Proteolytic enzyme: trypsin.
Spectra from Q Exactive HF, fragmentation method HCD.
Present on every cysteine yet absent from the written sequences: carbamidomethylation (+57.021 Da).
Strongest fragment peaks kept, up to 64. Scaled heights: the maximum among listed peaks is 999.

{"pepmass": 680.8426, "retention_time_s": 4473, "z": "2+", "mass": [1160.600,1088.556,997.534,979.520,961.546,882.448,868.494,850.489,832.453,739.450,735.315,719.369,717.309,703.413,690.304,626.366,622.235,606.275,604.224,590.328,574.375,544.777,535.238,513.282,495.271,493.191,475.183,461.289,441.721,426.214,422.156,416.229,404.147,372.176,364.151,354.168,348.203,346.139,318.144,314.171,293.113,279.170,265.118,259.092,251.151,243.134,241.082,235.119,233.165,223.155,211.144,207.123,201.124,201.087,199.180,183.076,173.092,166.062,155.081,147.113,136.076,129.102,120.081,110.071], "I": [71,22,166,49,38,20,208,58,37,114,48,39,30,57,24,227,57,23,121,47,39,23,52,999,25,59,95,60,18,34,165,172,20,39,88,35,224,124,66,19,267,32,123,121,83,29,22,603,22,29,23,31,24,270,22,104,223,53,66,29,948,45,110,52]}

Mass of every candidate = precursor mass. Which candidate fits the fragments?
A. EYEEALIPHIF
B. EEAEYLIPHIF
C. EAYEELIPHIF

Answer: C, EAYEELIPHIF.

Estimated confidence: 99%
Marked peaks:
110.071,Imm-H
120.081,Imm-F
136.076,Imm-Y
173.092,a2+
183.076,b2-H2O+
201.087,b2+
207.123,PH-CO internal
211.144,IP internal
223.155,HI-CO internal
235.119,PH internal
241.082,EE-H2O internal
243.134,EL internal
251.151,HI internal
259.092,EE internal
265.118,YE-CO internal
279.170,y2+
293.113,YE internal
346.139,b3-H2O+
348.203,IPH internal
354.168,EEL-H2O internal
364.151,b3+
372.176,EEL internal
404.147,YEE-H2O internal
416.229,y3+
422.156,YEE internal
461.289,LIPH internal
475.183,b4-H2O+
493.191,b4+
495.271,y4-H2O+
513.282,y4+
535.238,YEEL internal
604.224,b5-H2O+
622.235,b5+
626.366,y5+
717.309,b6-H2O+
735.315,b6+
739.450,y6+
850.489,y7-H2O+
868.494,y7+
979.520,y8-H2O+
997.534,y8+
1160.600,y9+